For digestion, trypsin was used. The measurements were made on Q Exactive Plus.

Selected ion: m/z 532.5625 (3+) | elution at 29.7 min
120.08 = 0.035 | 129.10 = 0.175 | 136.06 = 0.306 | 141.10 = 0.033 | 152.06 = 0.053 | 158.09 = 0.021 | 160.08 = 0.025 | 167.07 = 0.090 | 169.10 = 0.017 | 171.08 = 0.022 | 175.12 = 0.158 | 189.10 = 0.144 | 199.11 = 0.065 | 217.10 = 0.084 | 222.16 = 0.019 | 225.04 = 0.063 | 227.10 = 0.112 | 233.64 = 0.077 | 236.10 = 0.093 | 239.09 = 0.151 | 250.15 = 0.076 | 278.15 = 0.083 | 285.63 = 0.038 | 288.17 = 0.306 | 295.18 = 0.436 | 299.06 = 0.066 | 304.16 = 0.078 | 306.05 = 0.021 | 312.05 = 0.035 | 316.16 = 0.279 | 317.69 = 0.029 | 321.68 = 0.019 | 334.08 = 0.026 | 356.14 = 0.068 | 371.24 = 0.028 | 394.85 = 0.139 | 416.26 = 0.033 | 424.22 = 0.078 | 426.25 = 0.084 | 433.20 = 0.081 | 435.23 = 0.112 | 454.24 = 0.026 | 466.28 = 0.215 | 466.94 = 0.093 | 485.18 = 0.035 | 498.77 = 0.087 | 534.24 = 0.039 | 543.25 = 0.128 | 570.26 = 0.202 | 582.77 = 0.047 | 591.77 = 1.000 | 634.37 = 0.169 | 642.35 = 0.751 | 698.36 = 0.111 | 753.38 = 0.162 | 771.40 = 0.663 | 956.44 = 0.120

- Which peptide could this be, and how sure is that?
  S(ph)FVPEEEKHEER
Confidence: confident

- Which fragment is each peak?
  * 175.12 = y1+
* 304.16 = y2+
* 433.20 = y3+
* 570.26 = y4+
* 285.63 = y4++
* 698.36 = y5+
* 956.44 = y7+
* 543.25 = y8++
* 591.77 = y9++
* 394.85 = y9+++
* 158.09 = y1-NH3+
* 534.24 = y8-H2O++
* 582.77 = y9-H2O++
* 217.10 = b2-H3PO4+
* 316.16 = b3-H3PO4+
* 356.14 = int PEE
* 485.18 = int PEEE
* 120.08 = imm F